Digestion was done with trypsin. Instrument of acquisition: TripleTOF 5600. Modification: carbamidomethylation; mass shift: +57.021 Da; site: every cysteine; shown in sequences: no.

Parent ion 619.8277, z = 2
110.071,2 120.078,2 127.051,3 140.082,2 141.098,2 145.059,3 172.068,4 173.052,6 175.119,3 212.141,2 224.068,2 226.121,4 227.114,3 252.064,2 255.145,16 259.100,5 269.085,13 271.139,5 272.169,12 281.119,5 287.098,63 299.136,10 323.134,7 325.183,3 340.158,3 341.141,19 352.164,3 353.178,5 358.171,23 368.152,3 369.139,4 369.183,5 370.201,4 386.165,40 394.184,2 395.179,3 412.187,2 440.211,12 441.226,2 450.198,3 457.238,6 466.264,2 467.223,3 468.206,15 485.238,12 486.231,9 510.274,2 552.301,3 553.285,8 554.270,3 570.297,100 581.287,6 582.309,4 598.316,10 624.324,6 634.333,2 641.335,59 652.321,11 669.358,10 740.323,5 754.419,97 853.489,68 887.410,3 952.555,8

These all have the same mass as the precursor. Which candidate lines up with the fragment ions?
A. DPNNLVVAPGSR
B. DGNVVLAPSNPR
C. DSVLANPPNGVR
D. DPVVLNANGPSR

DGNVVLAPSNPR, labeled B. Matched ions (b and y): 1 for A, 13 for B, 1 for C and 2 for D.

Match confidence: confident
Fragment matches:
175.119 y1
272.169 y2
570.297 y5
641.335 y6
754.419 y7
853.489 y8
952.555 y9
173.052 b2
287.098 b3
386.165 b4
485.238 b5
598.316 b6
669.358 b7
255.145 y2-NH3
369.183 y3-NH3
269.085 b3-H2O
368.152 b4-H2O
369.139 b4-NH3
467.223 b5-H2O
468.206 b5-NH3
581.287 b6-NH3
652.321 b7-NH3
145.059 a2
259.100 a3
358.171 a4
457.238 a5
271.139 int GNV
299.136 int PSN